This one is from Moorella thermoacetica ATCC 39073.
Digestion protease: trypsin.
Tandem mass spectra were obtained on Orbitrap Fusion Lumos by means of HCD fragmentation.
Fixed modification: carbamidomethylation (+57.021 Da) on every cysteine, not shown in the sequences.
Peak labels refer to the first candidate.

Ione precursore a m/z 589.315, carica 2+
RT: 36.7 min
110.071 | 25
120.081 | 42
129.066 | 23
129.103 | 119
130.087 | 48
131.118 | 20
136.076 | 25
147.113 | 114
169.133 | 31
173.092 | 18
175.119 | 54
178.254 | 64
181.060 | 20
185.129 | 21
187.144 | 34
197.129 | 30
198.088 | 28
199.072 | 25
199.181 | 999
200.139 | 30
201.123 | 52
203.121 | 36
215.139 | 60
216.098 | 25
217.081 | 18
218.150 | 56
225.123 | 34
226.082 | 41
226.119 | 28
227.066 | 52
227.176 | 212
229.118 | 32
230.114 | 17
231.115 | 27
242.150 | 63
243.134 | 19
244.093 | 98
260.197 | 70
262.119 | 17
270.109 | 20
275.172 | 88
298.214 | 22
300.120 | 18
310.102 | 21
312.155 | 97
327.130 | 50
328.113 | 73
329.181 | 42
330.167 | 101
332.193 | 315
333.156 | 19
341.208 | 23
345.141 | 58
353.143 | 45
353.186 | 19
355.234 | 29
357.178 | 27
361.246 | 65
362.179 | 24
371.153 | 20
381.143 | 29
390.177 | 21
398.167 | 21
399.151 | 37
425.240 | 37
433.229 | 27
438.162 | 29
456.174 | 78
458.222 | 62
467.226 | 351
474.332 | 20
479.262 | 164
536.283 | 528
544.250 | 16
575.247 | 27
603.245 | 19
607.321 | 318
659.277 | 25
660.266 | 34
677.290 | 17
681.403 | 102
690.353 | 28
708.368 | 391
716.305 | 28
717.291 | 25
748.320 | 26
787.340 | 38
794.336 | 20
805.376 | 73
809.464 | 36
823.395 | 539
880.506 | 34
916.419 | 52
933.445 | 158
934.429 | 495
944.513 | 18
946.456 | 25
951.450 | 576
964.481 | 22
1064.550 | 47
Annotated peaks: y1 = 147.113; y2 = 218.150; y3 = 275.172; y4 = 332.193; y5 = 479.262; y6 = 536.283; y7 = 607.321; y8 = 708.368; y9 = 823.395; y10 = 951.450; b2 = 227.176; b3 = 355.234; y1-H2O = 129.103; y1-NH3 = 130.087; y2-H2O = 200.139; y2-NH3 = 201.123; y8-H2O = 690.353; y10-H2O = 933.445; y10-NH3 = 934.429; y10-H2O^2 = 467.226; a2 = 199.181; internal-AG = 129.066; internal-TA = 173.092; internal-DT-H2O = 199.072; internal-QD-CO = 216.098; internal-DT = 217.081; internal-TAG = 230.114; internal-IQ = 242.150; internal-QD = 244.093; internal-GFG = 262.119; internal-QDT-H2O = 327.130; internal-AGFG = 333.156; internal-QDT = 345.141; internal-IQD = 357.178; internal-IQDT = 458.222; imm(F) = 120.081
Interpretation: LIQDTAGFGGAK (confidence 99%)
Intensity explained: 73% | Backbone bonds with an ion: 10 of 11 | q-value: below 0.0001
Apparently also in the isolation window: LLAAGAPPAAVAR (2+), giving y1 = 175.119; b3 = 298.214; y7 = 681.403; y9 = 809.464; y10 = 880.506